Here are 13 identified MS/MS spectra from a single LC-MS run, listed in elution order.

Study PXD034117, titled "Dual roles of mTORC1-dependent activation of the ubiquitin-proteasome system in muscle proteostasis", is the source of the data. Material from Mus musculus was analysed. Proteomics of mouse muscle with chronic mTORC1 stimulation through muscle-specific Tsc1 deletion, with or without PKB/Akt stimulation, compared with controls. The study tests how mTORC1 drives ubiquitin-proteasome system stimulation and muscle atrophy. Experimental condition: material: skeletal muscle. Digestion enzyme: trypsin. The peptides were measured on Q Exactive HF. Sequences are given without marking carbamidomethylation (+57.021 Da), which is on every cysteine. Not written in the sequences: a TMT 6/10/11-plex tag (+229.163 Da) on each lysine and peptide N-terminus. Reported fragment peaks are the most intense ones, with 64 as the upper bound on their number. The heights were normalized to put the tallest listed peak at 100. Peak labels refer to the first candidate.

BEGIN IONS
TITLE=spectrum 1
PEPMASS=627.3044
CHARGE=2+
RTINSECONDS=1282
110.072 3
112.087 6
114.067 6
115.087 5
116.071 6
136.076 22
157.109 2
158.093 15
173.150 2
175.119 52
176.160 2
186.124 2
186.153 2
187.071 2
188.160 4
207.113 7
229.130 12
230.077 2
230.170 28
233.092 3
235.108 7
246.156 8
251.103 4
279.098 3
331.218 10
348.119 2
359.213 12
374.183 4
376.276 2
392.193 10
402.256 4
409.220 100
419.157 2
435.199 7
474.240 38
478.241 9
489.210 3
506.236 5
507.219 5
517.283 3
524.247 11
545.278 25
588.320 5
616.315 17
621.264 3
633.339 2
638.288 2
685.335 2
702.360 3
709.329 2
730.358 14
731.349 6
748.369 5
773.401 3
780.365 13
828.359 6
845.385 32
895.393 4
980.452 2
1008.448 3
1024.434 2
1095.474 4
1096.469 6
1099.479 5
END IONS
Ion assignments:
175.119	y1+
246.156	y2+
409.220	y3+
524.247	y4+
638.288	y5+
709.329	y6+
780.365	y7+
895.393	y8+
359.213	b1+
474.240	b2+
545.278	b3+
616.315	b4+
730.358	b5+
845.385	b6+
1008.448	b7+
157.109	y1-H2O+
158.093	y1-NH3+
229.130	y2-NH3+
392.193	y3-NH3+
506.236	y4-H2O+
507.219	y4-NH3+
621.264	y5-NH3+
828.359	b6-NH3+
331.218	a1+
517.283	a3+
588.320	a4+
702.360	a5+
980.452	a7+
187.071	internal DA
207.113	internal YA-CO
230.077	internal NN[Deamidated]
235.108	internal YA
251.103	internal N[Deamidated]Y-CO
279.098	internal N[Deamidated]Y
112.087	Imm-R-NH3
136.076	Imm-Y
230.170	tag ion
Best match: EDAANN[Deamidated]YAR (99%)

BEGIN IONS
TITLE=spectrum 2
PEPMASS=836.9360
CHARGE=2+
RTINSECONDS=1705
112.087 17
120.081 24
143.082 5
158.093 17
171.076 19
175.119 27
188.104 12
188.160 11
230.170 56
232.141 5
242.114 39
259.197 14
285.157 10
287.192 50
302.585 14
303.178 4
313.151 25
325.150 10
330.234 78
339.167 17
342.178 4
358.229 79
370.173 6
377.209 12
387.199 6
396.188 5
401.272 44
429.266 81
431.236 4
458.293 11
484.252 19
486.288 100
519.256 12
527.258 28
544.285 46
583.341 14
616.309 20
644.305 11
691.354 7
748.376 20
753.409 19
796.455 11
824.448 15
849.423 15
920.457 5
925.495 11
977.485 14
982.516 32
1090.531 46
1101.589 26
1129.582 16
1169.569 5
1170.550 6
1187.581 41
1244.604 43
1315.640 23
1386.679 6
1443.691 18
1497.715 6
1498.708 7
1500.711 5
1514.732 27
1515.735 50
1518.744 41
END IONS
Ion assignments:
175.119	y1+
232.141	y2+
303.178	y3+
431.236	y5+
544.285	y6+
691.354	y7+
748.376	y8+
849.423	y9+
920.457	y10+
977.485	y11+
1090.531	y12+
1187.581	y13+
1244.604	y14+
1315.640	y15+
1386.679	y16+
287.192	b1+
358.229	b2+
429.266	b3+
486.288	b4+
583.341	b5+
753.409	b7+
824.448	b8+
925.495	b9+
982.516	b10+
1129.582	b11+
158.093	y1-NH3+
527.258	y6-NH3+
1169.569	y13-H2O+
1170.550	y13-NH3+
259.197	a1+
330.234	a2+
401.272	a3+
458.293	a4+
796.455	a8+
1101.589	a11+
143.082	internal AA
171.076	internal P[Oxidation]G
242.114	internal P[Oxidation]GA
313.151	internal P[Oxidation]GAA
325.150	internal GPP[Oxidation]G
339.167	internal AGPP[Oxidation]
370.173	internal P[Oxidation]GAAG
112.087	Imm-R-NH3
120.081	Imm-F
230.170	tag ion
Best match: GAAGPP[Oxidation]GATGFP[Oxidation]GAAGR (90%)

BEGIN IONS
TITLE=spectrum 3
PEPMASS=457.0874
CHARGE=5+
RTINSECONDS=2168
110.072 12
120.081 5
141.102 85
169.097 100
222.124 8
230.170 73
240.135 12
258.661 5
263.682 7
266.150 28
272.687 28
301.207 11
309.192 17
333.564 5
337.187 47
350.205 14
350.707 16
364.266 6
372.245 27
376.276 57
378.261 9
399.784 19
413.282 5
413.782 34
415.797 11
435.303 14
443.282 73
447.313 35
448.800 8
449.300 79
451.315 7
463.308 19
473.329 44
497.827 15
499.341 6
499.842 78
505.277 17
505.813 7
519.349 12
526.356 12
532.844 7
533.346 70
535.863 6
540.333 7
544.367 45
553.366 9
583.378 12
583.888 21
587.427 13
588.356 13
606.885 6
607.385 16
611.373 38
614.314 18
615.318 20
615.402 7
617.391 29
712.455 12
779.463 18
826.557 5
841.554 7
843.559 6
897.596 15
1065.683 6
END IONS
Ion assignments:
376.276	y1+
447.313	y2+
544.367	y3+
272.687	y3++
615.402	y4+
712.455	y5+
587.427	b1+
378.261	b3++
826.557	b4+
413.782	b4++
897.596	b5+
449.300	b5++
497.827	b6++
1065.683	b7+
533.346	b7++
617.391	b9++
526.356	y3-H2O+
240.135	internal PAA
266.150	internal PAP
337.187	internal APAP
505.277	internal PAPAPA
230.170	tag ion
Best match: KPAAAPAPAPAPAPAPAK (99%)

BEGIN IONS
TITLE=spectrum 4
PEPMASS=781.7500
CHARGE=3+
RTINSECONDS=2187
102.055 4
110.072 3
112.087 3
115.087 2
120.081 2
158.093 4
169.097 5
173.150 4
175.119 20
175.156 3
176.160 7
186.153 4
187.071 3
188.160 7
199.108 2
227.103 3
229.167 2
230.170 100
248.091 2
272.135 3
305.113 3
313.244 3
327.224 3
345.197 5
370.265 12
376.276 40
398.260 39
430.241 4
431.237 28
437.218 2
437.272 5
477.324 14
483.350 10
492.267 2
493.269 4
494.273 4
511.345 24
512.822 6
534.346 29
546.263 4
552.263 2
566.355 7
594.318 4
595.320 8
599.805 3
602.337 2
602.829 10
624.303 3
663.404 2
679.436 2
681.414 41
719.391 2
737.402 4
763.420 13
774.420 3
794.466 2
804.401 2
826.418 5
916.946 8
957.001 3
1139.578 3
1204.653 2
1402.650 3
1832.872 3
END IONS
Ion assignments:
175.119	y1+
431.237	y4+
546.263	y5+
1204.653	y9+
602.829	y9++
1832.872	y15+
916.946	y15++
327.224	b1+
398.260	b2+
511.345	b3+
794.466	b6+
1139.578	b9+
957.001	b14++
158.093	y1-NH3+
272.135	y2-NH3+
594.318	y9-NH3++
370.265	a2+
483.350	a3+
602.337	internal KED
102.055	Imm-E
112.087	Imm-R-NH3
230.170	tag ion
Best match: PALPEGTEDTAKEDAANR (90%)

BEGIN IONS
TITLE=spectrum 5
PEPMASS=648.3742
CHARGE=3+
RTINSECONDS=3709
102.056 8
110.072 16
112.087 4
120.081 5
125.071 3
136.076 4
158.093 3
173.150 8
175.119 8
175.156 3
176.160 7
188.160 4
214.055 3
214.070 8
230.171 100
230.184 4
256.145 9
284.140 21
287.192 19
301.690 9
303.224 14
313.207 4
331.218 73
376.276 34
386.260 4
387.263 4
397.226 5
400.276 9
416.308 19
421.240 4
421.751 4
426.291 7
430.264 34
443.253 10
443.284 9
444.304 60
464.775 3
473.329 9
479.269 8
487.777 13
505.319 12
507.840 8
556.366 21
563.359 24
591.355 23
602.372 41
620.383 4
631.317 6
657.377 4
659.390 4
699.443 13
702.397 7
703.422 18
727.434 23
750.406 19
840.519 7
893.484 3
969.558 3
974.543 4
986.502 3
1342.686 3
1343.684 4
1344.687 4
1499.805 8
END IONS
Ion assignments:
376.276	y1+
505.319	y2+
602.372	y3+
301.690	y3++
703.422	y4+
430.264	y5++
974.543	y6+
487.777	y6++
1499.805	y10+
750.406	y10++
331.218	b1+
444.304	b2+
727.434	b4+
840.519	b5+
969.558	b6+
421.751	y5-NH3++
479.269	y6-NH3++
426.291	b2-H2O+
303.224	a1+
416.308	a2+
699.443	a4+
256.145	internal PW-CO
284.140	internal PW
397.226	internal IPW
102.056	Imm-E
112.087	Imm-R-NH3
230.171	tag ion
Best match: TIPWLEN[Deamidated]RTPEK (99%)

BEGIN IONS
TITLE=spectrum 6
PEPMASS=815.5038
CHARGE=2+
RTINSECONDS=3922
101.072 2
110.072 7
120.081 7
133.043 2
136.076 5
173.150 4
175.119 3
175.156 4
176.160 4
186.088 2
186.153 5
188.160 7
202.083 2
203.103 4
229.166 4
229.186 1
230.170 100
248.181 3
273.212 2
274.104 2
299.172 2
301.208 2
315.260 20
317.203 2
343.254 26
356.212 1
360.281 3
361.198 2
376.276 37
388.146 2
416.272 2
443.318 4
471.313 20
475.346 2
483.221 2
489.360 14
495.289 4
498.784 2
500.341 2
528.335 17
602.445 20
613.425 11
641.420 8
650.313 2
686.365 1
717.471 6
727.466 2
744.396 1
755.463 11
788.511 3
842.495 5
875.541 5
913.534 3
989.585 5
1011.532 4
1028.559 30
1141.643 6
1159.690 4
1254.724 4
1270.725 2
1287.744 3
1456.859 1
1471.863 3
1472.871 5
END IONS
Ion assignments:
376.276	y1+
489.360	y2+
602.445	y3+
717.471	y4+
788.511	y5+
875.541	y6+
989.585	y7+
1159.690	y9+
1287.744	y10+
343.254	b1+
471.313	b2+
528.335	b3+
641.420	b4+
755.463	b5+
842.495	b6+
913.534	b7+
1028.559	b8+
1141.643	b9+
1254.724	b10+
1270.725	y10-NH3+
1011.532	b8-NH3+
315.260	a1+
443.318	a2+
500.341	a3+
613.425	a4+
727.466	a5+
186.088	internal QG
202.083	internal NS
274.104	internal SAD
299.172	internal QGL
388.146	internal NSAD
101.072	Imm-Q
230.170	tag ion
Best match: LQGLNSADLLK (99%)

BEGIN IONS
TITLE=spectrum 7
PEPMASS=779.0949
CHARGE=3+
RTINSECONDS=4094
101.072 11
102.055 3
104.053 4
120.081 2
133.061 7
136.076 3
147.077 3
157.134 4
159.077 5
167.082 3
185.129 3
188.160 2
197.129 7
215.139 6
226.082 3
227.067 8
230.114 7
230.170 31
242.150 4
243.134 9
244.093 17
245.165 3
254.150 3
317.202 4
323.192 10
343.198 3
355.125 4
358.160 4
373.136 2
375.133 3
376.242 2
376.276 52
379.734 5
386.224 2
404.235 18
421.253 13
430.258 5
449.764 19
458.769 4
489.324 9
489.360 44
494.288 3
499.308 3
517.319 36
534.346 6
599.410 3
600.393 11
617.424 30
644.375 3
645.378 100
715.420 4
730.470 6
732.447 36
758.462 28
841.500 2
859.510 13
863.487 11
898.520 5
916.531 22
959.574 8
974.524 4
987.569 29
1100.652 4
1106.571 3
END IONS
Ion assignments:
376.276	y1+
489.360	y2+
617.424	y3+
732.447	y4+
863.487	y5+
1106.571	y7+
317.202	b1+
404.235	b2+
517.319	b3+
645.378	b4+
758.462	b5+
859.510	b6+
916.531	b7+
987.569	b8+
1100.652	b9+
599.410	y3-H2O+
600.393	y3-NH3+
715.420	y4-NH3+
974.524	y6-NH3+
386.224	b2-H2O+
499.308	b3-H2O+
841.500	b6-H2O+
898.520	b7-H2O+
376.242	a2+
489.324	a3+
730.470	a5+
959.574	a8+
157.134	internal AL-CO
159.077	internal TG
185.129	internal AL
197.129	internal IT-H2O
215.139	internal IT
230.114	internal TGA
242.150	internal IQ
243.134	internal LE
244.093	internal DQ
343.198	internal QIT
355.125	internal EDQ-H2O
358.160	internal LED
373.136	internal EDQ
375.133	internal DQM
101.072	Imm-Q
102.055	Imm-E
104.053	Imm-M
230.170	tag ion
Best match: SSIQITGALEDQMN[Deamidated]QLK (99%)

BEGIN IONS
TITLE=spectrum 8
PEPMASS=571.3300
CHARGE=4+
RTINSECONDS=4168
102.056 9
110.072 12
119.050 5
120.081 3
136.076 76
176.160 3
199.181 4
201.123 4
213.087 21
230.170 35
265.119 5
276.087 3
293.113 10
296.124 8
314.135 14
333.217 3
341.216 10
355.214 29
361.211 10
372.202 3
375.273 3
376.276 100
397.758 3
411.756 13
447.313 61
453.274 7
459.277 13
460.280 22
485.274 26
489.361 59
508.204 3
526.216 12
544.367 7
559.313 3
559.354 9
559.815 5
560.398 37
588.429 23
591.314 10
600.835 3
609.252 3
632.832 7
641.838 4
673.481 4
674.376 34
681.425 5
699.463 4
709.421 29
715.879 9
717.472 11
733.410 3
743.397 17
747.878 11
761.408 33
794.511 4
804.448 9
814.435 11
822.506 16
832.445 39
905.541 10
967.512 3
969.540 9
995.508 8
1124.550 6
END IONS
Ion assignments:
376.276	y1+
447.313	y2+
560.398	y3+
673.481	y4+
459.277	b2+
709.421	b4+
355.214	b4++
822.506	b5+
411.756	b5++
969.540	b6+
485.274	b6++
591.314	b8++
641.838	b9++
747.878	b11++
905.541	b6-CH4SO+
632.832	b9-H2O++
544.367	a3+
681.425	a4+
794.511	a5+
296.124	internal PDT-H2O
314.135	internal PDT
526.216	internal PDTPD
110.072	Imm-H
230.170	tag ion
Best match: TQIHIM[Oxidation]PDTPDIILAK as its M+2 isotope (90%)

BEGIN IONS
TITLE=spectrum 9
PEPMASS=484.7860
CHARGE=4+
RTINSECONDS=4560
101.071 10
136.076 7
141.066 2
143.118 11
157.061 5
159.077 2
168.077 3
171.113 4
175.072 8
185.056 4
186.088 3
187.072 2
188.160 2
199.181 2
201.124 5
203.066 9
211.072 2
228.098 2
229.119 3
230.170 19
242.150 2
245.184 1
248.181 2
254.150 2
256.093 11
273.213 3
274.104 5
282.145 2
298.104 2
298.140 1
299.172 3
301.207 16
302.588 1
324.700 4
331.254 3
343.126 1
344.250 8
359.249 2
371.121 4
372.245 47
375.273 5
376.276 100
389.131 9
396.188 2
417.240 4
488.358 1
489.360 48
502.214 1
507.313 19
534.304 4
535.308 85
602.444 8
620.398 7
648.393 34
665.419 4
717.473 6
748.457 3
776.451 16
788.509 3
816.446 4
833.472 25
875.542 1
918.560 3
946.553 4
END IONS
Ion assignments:
376.276	y1+
489.360	y2+
245.184	y2++
602.444	y3+
717.473	y4+
788.509	y5+
875.542	y6+
301.207	b1+
372.245	b2+
535.308	b3+
648.393	b4+
776.451	b5+
833.472	b6+
946.553	b7+
359.249	y1-NH3+
816.446	b6-NH3+
273.213	a1+
344.250	a2+
507.313	a3+
620.398	a4+
748.457	a5+
918.560	a7+
141.066	internal SA-H2O
143.118	internal GL-CO
159.077	internal SA
171.113	internal GL
175.072	internal N[Deamidated]S-CO
185.056	internal N[Deamidated]S-H2O
186.088	internal QG
187.072	internal AD
201.124	internal LN[Deamidated]-CO
203.066	internal N[Deamidated]S
229.119	internal LN[Deamidated]
242.150	internal LQ
256.093	internal N[Deamidated]SA-H2O
274.104	internal N[Deamidated]SA
299.172	internal LQG
389.131	internal N[Deamidated]SAD
101.071	Imm-Q
136.076	Imm-Y
230.170	tag ion
Best match: AAYLQGLN[Deamidated]SADLLK (95%)

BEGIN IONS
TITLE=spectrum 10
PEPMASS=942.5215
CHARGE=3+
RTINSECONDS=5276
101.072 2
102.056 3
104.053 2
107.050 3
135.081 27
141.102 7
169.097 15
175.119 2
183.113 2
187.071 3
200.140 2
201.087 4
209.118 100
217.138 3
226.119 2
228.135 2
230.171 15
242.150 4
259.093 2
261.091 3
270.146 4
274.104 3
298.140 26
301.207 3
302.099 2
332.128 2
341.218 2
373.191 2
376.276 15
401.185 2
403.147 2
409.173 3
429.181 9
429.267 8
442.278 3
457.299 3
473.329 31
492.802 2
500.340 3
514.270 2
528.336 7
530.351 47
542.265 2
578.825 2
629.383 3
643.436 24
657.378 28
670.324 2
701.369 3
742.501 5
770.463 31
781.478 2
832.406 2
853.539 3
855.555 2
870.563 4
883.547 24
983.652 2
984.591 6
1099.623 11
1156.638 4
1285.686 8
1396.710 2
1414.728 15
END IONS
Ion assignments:
376.276	y1+
473.329	y2+
530.351	y3+
643.436	y4+
742.501	y5+
870.563	y6+
983.652	y7+
301.207	b1+
429.267	b2+
528.336	b3+
657.378	b4+
770.463	b5+
883.547	b6+
984.591	b7+
1099.623	b8+
1156.638	b9+
1285.686	b10+
1414.728	b11+
853.539	y6-NH3+
1396.710	b11-H2O+
500.340	a3+
629.383	a4+
855.555	a6+
141.102	internal PA-CO
169.097	internal PA
187.071	internal GE
200.140	internal QV-CO
201.087	internal AE
228.135	internal QV
242.150	internal IQ
259.093	internal EE
261.091	internal EM
274.104	internal TDG
298.140	internal EPA
302.099	internal DGE
332.128	internal AEM
341.218	internal IQV
373.191	internal MIQ
403.147	internal TDGE
429.181	internal PAEM
542.265	internal PAEMI
670.324	internal PAEMIQ
101.072	Imm-Q
102.056	Imm-E
104.053	Imm-M
230.171	tag ion
Best match: AQVEIITDGEEPAEMIQVLGPK (99%)

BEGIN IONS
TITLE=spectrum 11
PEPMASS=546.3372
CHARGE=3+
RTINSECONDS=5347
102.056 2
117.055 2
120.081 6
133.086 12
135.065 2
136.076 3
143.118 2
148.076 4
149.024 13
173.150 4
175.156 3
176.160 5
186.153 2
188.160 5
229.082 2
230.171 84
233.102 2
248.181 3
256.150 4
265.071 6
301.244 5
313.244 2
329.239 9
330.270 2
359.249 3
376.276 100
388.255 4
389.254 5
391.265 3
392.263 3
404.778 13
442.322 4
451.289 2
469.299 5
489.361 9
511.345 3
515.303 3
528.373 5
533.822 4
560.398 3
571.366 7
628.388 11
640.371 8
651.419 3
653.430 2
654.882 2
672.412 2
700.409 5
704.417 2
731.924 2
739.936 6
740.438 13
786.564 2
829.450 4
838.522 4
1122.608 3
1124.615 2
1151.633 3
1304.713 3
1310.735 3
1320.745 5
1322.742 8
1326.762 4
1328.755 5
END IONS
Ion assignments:
376.276	y1+
489.361	y2+
560.398	y3+
786.564	y5+
469.299	y6++
533.822	y7++
654.882	y9++
329.239	b1+
442.322	b2+
571.366	b3+
700.409	b4+
359.249	y1-NH3+
301.244	a1+
672.412	a4+
102.056	Imm-E
230.171	tag ion
Best match: VLEEELLALK, carrying a sodium ion in place of a proton (+21.982 Da) at an undetermined site (90%)

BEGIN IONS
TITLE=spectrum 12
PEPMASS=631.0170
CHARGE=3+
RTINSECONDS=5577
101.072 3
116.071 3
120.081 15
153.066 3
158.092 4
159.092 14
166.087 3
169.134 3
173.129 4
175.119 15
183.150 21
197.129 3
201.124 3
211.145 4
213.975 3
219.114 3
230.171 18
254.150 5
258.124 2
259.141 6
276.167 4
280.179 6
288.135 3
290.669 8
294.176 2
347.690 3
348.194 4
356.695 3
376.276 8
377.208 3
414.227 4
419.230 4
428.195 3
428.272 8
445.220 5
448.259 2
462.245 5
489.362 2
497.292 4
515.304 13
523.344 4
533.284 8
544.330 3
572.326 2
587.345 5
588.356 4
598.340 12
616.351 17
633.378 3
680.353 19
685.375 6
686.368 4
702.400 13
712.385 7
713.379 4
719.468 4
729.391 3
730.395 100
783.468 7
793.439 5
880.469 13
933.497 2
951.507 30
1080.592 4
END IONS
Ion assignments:
175.119	y1+
276.167	y2+
462.245	y3+
533.284	y4+
680.353	y5+
793.439	y6+
880.469	y7+
951.507	y8+
428.272	b2+
515.304	b3+
616.351	b4+
730.395	b5+
158.092	y1-NH3+
259.141	y2-NH3+
445.220	y3-NH3+
933.497	y8-H2O+
572.326	y10-H2O++
497.292	b3-H2O+
598.340	b4-H2O+
712.385	b5-H2O+
1080.592	b9-H2O+
588.356	a4+
702.400	a5+
173.129	internal SI-CO
183.150	internal PI-CO
201.124	internal SI
211.145	internal PI
219.114	internal FA
258.124	internal AW
288.135	internal WT
348.194	internal SIF
419.230	internal ASIF
120.081	Imm-F
159.092	Imm-W
230.171	tag ion
Best match: PTSTNPIASIFAWTR (99%)

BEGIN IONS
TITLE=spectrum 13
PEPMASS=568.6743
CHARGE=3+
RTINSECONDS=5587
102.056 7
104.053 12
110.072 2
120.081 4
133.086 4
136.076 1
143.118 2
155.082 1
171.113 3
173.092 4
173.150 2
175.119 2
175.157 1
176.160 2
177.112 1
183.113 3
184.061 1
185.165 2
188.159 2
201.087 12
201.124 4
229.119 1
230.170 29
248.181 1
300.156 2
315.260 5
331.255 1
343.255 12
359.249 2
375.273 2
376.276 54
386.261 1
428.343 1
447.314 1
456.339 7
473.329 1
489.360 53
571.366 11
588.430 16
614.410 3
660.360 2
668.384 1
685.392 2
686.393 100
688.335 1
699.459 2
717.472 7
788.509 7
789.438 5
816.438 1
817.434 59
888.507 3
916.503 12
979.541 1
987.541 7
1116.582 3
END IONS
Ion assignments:
376.276	y1+
489.360	y2+
588.430	y3+
717.472	y4+
788.509	y5+
343.255	b1+
456.339	b2+
571.366	b3+
686.393	b4+
817.434	b5+
916.503	b6+
987.541	b7+
1116.582	b8+
359.249	y1-NH3+
699.459	y4-H2O+
668.384	b4-H2O+
315.260	a1+
428.343	a2+
789.438	a5+
888.507	a6+
143.118	internal VA-CO
171.113	internal VA
173.092	internal AQ[Deamidated]-CO
201.087	internal AQ[Deamidated]
201.124	internal ID-CO
229.119	internal ID
300.156	internal VAQ[Deamidated]
104.053	Imm-M
230.170	tag ion
Best match: LIDDMVAQ[Deamidated]VLK (99%)